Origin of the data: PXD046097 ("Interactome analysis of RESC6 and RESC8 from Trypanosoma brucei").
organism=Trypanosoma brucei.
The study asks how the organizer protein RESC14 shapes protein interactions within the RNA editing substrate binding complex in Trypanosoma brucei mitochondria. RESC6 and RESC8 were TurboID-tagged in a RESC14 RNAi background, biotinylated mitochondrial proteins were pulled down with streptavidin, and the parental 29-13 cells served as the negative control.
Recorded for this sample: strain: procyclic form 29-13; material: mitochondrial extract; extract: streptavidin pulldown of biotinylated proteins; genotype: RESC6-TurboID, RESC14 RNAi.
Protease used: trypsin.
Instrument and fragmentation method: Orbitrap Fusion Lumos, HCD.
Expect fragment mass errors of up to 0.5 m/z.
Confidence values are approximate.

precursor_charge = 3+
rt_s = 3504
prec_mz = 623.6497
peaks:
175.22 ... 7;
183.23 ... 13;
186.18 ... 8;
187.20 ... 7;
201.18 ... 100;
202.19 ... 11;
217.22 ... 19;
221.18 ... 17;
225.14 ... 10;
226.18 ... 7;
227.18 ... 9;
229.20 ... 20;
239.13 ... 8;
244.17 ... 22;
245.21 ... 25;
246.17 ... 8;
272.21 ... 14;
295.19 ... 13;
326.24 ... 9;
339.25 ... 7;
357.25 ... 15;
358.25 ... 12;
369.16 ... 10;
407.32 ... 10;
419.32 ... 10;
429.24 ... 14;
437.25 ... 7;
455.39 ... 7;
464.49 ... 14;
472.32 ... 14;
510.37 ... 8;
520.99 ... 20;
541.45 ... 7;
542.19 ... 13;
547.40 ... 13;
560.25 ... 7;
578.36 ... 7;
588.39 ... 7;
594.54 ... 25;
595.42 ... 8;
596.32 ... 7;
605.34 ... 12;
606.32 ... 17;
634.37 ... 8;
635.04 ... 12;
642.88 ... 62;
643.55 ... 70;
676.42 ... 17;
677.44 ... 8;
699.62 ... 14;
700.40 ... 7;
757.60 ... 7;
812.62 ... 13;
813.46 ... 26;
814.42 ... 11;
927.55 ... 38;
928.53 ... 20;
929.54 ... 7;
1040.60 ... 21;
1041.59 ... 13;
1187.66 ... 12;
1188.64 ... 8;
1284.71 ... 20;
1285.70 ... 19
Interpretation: DLQDLPFINHEQFPR
P(correct): 99%
Mods: none; Formula: C85H125N23O25; Theoretical neutral mass: 1867.9217 Da; Explained intensity: 57%; From protein: LysM domain-containing protein (Tb05.45E22.300, Q57Z45); Organism: Trypanosoma brucei; Measured neutral mass: 1867.927 Da
Peak identities: 175.22 = y1 | 201.18 = a2 | 229.20 = b2 | 272.21 = y2 | 339.25 = b3-18 | 357.25 = b3 | 407.32 = y6(2+) | 419.32 = y3 | 429.24 = y10(3+) | 464.49 = y7(2+) | 472.32 = b4 | 520.99 = y8(2+) | 547.40 = y4 | 588.39 = b10-18(2+) | 594.54 = y9(2+) | 642.88 = y10(2+) | 676.42 = y5 | 677.44 = y5 M+1 | 699.62 = y11(2+) | 813.46 = y6 | 814.42 = y6 M+1 | 927.55 = y7 | 928.53 = y7 M+1 | 1040.60 = y8 | 1041.59 = y8 M+1 | 1187.66 = y9 | 1188.64 = y9 M+1 | 1284.71 = y10 | 1285.70 = y10 M+1